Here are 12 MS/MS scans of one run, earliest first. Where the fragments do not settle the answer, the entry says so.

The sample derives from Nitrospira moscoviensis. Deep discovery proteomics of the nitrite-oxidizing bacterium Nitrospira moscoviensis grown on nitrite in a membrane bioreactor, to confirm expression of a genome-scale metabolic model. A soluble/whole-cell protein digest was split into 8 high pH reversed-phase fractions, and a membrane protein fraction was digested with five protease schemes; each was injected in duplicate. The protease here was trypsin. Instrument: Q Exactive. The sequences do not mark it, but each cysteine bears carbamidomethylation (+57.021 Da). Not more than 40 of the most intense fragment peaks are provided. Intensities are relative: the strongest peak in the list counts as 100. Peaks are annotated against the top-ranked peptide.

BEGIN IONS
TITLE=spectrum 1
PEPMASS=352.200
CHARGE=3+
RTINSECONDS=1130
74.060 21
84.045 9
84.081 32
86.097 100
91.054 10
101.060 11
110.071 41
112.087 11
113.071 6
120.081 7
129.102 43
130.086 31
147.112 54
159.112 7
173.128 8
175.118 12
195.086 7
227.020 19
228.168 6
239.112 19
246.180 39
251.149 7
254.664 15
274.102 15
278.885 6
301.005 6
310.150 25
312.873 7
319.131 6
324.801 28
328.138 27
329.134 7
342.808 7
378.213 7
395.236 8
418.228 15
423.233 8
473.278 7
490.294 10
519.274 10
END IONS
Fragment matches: y1 at 147.11; y1^2 at 74.06; y2 at 246.18; y4 at 418.23; y5 at 519.27; b3 at 310.15; b4 at 423.23; y1-18 at 129.10; y1-17 at 130.09; y2-18 at 228.17; a4 at 395.24; int. TH at 239.11; int. HL at 251.15; int. TGD at 274.10; imm. K-17 at 84.08; imm. L/I at 86.10; imm. H at 110.07
Rank 1: ATHLLTGDVK (confidence 99%)
Monoisotopic mass: 1053.5819 Da
Share of listed intensity explained: 66%
Order not fixed by the main ion series: A1-H3, G7-D8

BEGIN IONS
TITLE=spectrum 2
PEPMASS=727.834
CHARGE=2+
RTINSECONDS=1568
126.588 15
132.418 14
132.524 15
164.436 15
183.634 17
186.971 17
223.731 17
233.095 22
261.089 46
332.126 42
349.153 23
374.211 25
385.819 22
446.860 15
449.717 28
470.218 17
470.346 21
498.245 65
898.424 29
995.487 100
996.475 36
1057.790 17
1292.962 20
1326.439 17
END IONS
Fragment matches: y3 at 374.21; y8 at 898.42; y8^2 at 449.72; y9 at 995.49; y9^2 at 498.25; b2 at 261.09; b3 at 332.13; a2 at 233.10
Rank 1: MEAQPPQSPDQAR (confidence 90%)
Monoisotopic mass: 1453.6620 Da
Share of listed intensity explained: 54%
Order not fixed by the main ion series: M1-E2, P6-D10, Q11-R13

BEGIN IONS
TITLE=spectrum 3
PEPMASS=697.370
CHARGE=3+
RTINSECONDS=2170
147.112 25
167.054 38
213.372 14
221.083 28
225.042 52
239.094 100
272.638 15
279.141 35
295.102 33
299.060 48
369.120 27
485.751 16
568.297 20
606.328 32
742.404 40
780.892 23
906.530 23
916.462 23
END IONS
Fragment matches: y1 at 147.11; y7 at 742.40; b4^2 at 279.14; b9^2 at 485.75; b11^2 at 606.33; b14^2 at 780.89
Rank 1: RREDAIATGLQHPDAAQLK (confidence 90%)
Monoisotopic mass: 2089.1028 Da
Share of listed intensity explained: 29%
Order not fixed by the main ion series: R1-D4, A5-G9, L10-Q11, P13-D14, A15-L18

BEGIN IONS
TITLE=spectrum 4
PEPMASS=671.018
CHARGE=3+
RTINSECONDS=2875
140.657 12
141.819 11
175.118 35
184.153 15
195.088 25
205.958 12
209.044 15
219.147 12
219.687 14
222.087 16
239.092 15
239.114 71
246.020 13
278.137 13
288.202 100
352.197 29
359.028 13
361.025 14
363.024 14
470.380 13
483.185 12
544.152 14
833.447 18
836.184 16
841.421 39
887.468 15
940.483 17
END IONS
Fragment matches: y1 at 175.12; y2 at 288.20; y7 at 841.42; y8 at 940.48; b2 at 239.11; b3 at 352.20; int. EHTD at 483.19
Rank 1: THLLNAIGNHVAEHTDLR (confidence 90%)
Monoisotopic mass: 2010.0395 Da
Share of listed intensity explained: 51%
Order not fixed by the main ion series: T1-H2, L4-H10, A12-D16

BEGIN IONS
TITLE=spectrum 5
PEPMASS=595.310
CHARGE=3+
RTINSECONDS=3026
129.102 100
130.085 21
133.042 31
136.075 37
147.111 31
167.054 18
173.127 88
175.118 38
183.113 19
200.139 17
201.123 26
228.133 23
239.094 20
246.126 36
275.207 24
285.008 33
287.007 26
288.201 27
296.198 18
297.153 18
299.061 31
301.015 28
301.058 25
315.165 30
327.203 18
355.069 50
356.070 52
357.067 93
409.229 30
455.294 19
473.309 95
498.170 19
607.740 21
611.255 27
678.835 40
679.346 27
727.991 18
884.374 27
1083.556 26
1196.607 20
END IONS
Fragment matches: y1 at 147.11; y2 at 275.21; y4 at 473.31; y9 at 1083.56; y11^2 at 678.84; b3 at 228.13; b4 at 315.17; y1-18 at 129.10; y1-17 at 130.09; y4-18 at 455.29; b4-18 at 297.15; a3 at 200.14; int. PTK at 327.20; imm. C(cam) at 133.04
Rank 1: AGVSICIDNMHIPTKK (confidence 90%)
Monoisotopic mass: 1782.9121 Da
Share of listed intensity explained: 37%
Order not fixed by the main ion series: A1-V3, C6-I7, D8-I12, P13-T14

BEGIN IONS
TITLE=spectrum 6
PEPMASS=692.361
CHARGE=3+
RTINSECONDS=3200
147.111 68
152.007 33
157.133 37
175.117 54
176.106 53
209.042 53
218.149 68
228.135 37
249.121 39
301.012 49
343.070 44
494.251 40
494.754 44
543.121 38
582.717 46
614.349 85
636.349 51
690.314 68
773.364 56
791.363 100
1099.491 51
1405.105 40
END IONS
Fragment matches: y1 at 147.11; y2 at 218.15; y6 at 614.35; b6 at 690.31; b7 at 791.36; b7-18 at 773.36; b9-18^2 at 494.25; b9-18^2 M+1 at 494.75
Rank 1: RDEFAATITAEAGKPIADAK (confidence 90%)
Monoisotopic mass: 2074.0695 Da
Share of listed intensity explained: 46%
Order not fixed by the main ion series: R1-A6, I8-K14, P15-D18

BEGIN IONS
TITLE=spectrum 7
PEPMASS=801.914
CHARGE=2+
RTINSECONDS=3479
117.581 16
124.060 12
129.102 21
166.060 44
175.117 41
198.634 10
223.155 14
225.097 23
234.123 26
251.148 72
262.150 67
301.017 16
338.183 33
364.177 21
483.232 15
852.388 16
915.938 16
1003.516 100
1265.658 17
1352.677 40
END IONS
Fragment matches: y1 at 175.12; y2 at 262.15; y9 at 1003.52; y11 at 1265.66; y12 at 1352.68; b2 at 251.15; b3 at 338.18; b4-18 at 483.23; a2 at 223.16; int. HS at 225.10
Rank 1: IHSYVPITAPFDSR (confidence 90%)
Monoisotopic mass: 1601.8202 Da
Share of listed intensity explained: 68%
Order not fixed by the main ion series: I1-H2, Y4-V5, P6-D12

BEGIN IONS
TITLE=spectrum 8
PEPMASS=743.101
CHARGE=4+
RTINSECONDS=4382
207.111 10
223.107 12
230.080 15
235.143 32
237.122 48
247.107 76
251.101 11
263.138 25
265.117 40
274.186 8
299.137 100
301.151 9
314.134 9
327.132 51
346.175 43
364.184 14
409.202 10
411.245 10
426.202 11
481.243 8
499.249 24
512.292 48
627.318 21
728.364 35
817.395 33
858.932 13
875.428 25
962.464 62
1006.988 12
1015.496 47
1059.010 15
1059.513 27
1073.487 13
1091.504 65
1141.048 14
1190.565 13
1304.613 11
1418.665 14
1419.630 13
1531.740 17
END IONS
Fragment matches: y2 at 274.19; y3 at 411.25; y4 at 512.29; y5 at 627.32; y6 at 728.36; y7 at 875.43; y8 at 962.46; y9 at 1091.50; y10 at 1190.57; y11 at 1304.61; y12 at 1418.67; y13 at 1531.74; y15^2 at 858.93; y18^2 at 1015.50; y19^2 at 1059.01; b2 at 265.12; b3 at 364.18; y9-18 at 1073.49; y18-17^2 at 1006.99; b2-18 at 247.11; b3-18 at 346.18; a2 at 237.12; int. YS-28 at 223.11; int. VY-28 at 235.14; int. YS at 251.10; int. VY at 263.14; int. YY-28 at 299.14; int. DGK at 301.15; int. PTD at 314.13; int. YY at 327.13; int. VYY at 426.20; int. PTDGK at 499.25; y19^2 M+1 at 1059.51
Rank 1: YTVYYYSPTDGKLNNVESFTDTHVR (confidence 99%)
Monoisotopic mass: 2968.3879 Da
Share of listed intensity explained: 90%
Order not fixed by the main ion series: Y1-T2, P8-D10, G11-K12, V24-R25

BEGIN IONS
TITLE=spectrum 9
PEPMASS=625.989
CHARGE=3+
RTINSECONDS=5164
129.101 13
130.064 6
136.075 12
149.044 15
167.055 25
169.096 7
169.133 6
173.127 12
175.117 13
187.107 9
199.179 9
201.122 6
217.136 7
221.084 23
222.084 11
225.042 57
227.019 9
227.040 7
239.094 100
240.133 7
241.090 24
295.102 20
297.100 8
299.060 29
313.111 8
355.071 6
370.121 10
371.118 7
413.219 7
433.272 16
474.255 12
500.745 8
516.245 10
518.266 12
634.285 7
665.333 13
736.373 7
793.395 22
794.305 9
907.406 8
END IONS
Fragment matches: y4 at 474.26; y5 at 634.29; y6 at 794.31; y7 at 907.41; b2 at 201.12; y1-18 at 129.10; a2 at 173.13
Rank 1: SIDKDLLAILCCPETK (confidence 90%)
Monoisotopic mass: 1874.9482 Da
Share of listed intensity explained: 11%
Order not fixed by the main ion series: S1-I2, D3-I9, P13-K16

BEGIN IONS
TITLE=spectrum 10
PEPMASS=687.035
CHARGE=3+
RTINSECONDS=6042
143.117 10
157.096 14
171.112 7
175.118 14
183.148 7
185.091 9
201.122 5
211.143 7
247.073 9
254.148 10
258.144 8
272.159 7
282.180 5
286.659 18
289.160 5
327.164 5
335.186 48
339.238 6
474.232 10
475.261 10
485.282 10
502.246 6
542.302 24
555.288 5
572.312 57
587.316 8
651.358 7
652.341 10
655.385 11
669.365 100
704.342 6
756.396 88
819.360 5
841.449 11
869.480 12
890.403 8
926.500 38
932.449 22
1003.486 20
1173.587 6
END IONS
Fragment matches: y1 at 175.12; b6 at 669.37; b6-18 at 651.36; b6-17 at 652.34; a3 at 272.16; int. TGV at 258.14
Rank 1: LADQIQGIM(+15.99)TGITGVRDVR (confidence 60%); else another sequence or form (confidence 40%)

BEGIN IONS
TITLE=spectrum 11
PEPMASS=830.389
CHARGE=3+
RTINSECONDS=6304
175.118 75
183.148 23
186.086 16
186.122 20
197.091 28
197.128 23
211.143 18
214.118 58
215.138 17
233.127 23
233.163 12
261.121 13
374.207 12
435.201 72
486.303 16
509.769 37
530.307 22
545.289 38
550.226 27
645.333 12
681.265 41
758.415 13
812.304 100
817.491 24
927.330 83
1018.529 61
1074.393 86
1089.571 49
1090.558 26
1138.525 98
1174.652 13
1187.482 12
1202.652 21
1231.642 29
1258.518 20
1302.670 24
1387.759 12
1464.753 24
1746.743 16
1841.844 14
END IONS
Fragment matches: y1 at 175.12; y3 at 435.20; y4 at 550.23; y5 at 681.27; y6 at 812.30; y7 at 927.33; y8 at 1074.39; y9 at 1187.48; y10 at 1258.52; y14 at 1746.74; y18^2 at 1138.53; b2 at 214.12; b10 at 1231.64; b11 at 1302.67; b2-17 at 197.09; a2 at 186.12; int. PL-28 at 183.15; int. PL at 211.14; int. PY-28 at 233.13; int. PY at 261.12; int. PYL at 374.21; int. PYLR at 530.31
Rank 1: VNPYLRPLYDALFDMMDMER (confidence 99%)
Monoisotopic mass: 2488.1589 Da
Share of listed intensity explained: 68%
Order not fixed by the main ion series: V1-N2, P3-R6, P7-D10, M18-E19

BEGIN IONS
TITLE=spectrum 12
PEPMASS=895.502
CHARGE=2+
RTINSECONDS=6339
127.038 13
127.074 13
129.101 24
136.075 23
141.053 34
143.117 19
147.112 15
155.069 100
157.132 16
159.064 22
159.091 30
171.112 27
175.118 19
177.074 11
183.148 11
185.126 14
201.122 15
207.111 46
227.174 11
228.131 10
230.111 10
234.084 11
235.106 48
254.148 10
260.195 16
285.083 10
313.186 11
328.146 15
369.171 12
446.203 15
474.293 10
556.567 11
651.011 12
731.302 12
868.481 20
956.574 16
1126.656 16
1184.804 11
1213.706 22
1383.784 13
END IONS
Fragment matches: y1 at 147.11; y2 at 260.20; y4 at 474.29; y9 at 956.57; y12 at 1213.71; b2 at 235.11; y1-18 at 129.10; b5-18 at 446.20; a2 at 207.11; int. ATG at 230.11; int. LAQ at 313.19
Rank 1: SFATGLSGLAQLAVDVLK (confidence 90%)
Monoisotopic mass: 1788.9985 Da
Share of listed intensity explained: 30%
Order not fixed by the main ion series: S1-F2, A3-L6, S7-L9, A10-V14, D15-V16